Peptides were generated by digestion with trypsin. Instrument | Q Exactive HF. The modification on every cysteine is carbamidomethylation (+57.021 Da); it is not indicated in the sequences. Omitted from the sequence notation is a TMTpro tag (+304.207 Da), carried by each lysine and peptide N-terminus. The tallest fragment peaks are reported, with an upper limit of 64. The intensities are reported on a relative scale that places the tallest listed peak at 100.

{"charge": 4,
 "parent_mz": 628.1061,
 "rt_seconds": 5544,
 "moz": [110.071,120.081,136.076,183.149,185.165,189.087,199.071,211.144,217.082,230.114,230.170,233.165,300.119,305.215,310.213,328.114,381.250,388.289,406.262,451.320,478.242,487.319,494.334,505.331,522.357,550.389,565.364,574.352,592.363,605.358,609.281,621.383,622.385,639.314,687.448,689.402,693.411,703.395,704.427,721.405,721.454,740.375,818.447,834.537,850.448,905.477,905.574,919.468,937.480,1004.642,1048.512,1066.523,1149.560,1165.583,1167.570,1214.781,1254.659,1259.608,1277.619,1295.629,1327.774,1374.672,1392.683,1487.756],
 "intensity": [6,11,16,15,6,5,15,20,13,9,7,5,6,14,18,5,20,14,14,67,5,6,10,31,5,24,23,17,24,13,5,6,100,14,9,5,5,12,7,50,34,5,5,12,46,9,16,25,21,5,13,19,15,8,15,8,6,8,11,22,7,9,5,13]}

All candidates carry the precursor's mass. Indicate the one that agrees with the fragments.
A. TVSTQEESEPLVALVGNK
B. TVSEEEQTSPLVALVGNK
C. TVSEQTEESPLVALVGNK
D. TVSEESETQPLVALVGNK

Answer: D
Matched b and y ions: 14 for A, 15 for B, 14 for C and 18 for D.

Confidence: 99%
Matched peaks:
622.385 → y3
451.320 → y1
721.405 → b4
850.448 → b5
721.454 → y4
505.331 → b2
919.468 → b6-18
592.363 → b3
565.364 → y2
1295.629 → b9
937.480 → b6
381.250 → int(PLVA)
211.144 → int(PL)
1066.523 → b7
310.213 → int(PLV)
574.352 → b3-18
905.574 → y6
199.071 → int(SE-18)
1149.560 → b8-18
183.149 → int(PL-28)
1167.570 → b8
406.262 → b1
305.215 → cleaved tag
1048.512 → b7-18
217.082 → int(SE)
1487.756 → b11-18
605.358 → y3-17
834.537 → y5
703.395 → b4-18
1277.619 → b9-18
494.334 → int(PLVAL)
230.114 → int(TQ)
1374.672 → b10-18
1214.781 → y9
704.427 → y4-17
487.319 → b2-18
1392.683 → b10
693.411 → a4
189.087 → int(SE-28)
1004.642 → y7